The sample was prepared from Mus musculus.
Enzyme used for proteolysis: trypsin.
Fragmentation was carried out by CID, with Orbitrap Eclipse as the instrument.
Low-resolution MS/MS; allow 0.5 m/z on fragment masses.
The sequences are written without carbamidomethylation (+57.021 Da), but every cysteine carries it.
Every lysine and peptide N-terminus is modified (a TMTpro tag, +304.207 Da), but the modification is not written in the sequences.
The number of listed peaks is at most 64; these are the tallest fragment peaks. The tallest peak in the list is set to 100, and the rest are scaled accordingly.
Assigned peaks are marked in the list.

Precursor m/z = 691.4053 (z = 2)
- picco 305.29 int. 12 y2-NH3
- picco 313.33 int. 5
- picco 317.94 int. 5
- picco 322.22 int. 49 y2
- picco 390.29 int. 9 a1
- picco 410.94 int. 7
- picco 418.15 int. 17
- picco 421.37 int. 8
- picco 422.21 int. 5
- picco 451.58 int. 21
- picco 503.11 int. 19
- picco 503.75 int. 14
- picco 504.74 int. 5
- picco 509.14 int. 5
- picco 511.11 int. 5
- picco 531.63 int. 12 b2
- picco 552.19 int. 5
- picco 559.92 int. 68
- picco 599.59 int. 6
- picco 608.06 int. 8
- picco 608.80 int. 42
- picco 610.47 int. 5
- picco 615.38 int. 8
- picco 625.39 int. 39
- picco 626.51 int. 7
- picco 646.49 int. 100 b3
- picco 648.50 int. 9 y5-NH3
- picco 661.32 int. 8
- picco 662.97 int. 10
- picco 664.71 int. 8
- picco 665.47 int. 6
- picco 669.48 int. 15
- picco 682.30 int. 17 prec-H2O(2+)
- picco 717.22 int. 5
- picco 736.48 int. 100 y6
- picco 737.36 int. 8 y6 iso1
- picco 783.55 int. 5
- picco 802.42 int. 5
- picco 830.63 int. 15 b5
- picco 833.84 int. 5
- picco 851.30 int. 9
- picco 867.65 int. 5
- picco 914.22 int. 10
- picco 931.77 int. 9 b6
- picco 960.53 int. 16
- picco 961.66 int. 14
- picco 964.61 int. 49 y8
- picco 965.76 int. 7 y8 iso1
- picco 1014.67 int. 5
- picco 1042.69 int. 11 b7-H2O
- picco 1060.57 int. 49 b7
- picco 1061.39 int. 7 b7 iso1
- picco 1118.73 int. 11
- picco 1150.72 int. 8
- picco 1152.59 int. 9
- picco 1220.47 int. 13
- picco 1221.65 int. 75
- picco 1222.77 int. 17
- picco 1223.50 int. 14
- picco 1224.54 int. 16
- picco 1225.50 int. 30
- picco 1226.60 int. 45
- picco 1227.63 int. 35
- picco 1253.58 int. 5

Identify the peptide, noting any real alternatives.
ILDALTEFR, 99%

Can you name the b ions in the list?
b2, b3, b5, b6 and b7.

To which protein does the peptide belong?
Folliculin-interacting protein 1 (Fnip1, Q68FD7), residues 393 to 401.

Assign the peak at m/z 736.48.
The annotation at m/z 736.48 is y6, which stands for the last 6 residues (ALTEFR), charge 1+.